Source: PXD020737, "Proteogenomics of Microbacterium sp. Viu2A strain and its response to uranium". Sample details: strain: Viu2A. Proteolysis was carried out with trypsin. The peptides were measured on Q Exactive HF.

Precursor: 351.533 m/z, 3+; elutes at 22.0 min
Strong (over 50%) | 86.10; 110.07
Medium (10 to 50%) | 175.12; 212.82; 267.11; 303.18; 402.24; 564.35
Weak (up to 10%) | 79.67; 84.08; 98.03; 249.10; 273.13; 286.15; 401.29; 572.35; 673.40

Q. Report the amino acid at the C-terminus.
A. Arginine, symbol R.

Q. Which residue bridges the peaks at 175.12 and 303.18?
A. With a residue mass of 128.06, glutamine (Q) matches the gap of 128.06.

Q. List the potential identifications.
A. LEHTGLVQR 0.99

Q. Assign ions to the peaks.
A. 175.12 -> y1, 303.18 -> y2, 402.24 -> y3, 572.35 -> y5, 673.40 -> y6, 286.15 -> y2-NH3, 249.10 -> int. EH-H2O, 267.11 -> int. EH, 86.10 -> imm. L/I, 110.07 -> imm. H

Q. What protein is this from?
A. GntR family transcriptional regulator (PWF71_02420, A0AAJ6AP43, Microbacterium maritypicum), residues 56 to 64.

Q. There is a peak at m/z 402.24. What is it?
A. m/z 402.24 is assigned as y3, that is, the last 3 residues (VQR), charge 1+.

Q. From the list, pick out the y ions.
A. y1, y2, y3, y5 and y6.

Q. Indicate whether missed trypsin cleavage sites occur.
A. Zero missed sites.